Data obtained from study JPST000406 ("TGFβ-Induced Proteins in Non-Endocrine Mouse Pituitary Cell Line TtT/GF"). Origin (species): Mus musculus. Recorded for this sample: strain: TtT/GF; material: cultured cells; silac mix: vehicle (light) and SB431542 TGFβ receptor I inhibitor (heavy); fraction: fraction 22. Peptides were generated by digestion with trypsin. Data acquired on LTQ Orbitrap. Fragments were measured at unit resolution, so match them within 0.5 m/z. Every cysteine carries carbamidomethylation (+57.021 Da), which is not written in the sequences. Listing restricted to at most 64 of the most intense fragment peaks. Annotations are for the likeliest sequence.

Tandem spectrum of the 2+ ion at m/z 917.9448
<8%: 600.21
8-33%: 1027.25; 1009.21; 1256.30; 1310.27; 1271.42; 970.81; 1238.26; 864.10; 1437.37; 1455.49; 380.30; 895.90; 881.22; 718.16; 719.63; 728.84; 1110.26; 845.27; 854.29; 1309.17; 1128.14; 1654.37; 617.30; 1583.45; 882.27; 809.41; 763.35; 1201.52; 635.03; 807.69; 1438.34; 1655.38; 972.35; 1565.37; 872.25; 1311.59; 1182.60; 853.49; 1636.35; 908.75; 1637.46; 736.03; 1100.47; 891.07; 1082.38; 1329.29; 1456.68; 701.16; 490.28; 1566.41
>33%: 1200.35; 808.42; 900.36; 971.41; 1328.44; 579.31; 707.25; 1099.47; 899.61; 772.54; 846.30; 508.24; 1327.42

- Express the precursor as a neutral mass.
  The calculation (m/z − 1.00728) × 2 returns 1833.875 Da.

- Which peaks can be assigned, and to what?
  - 380.30: y3
- 490.28: y4-H2O or b5-NH3
- 508.24: y4
- 579.31: y5
- 617.30: b7-H2O
- 635.03: b7
- 707.25: y6
- 718.16: b8-H2O
- 728.84: y13++
- 736.03: b8
- 772.54: y14++
- 808.42: y7
- 809.41: y7 isotope
- 846.30: b9-H2O
- 864.10: b9
- 908.75: precursor-H2O++
- 971.41: y8
- 972.35: y8 isotope
- 1009.21: b10-H2O
- 1027.25: b10
- 1082.38: y9-NH3
- 1099.47: y9
- 1100.47: y9 isotope
- 1110.26: b11-H2O
- 1200.35: y10
- 1201.52: y10 isotope
- 1238.26: b12-H2O
- 1256.30: b12
- 1271.42: y11
- 1311.59: y12-NH3
- 1327.42: b13
- 1328.44: y12
- 1329.29: y12 isotope
- 1437.37: b14-H2O
- 1438.34: b14-H2O isotope
- 1455.49: b14
- 1583.45: b15

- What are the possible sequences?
  AGYSQGATQYTQAQQAR[Label:13C(6)], 99%

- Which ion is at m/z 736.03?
  It is b8 at m/z 736.03: the first 8 residues (AGYSQGAT), charge 1+.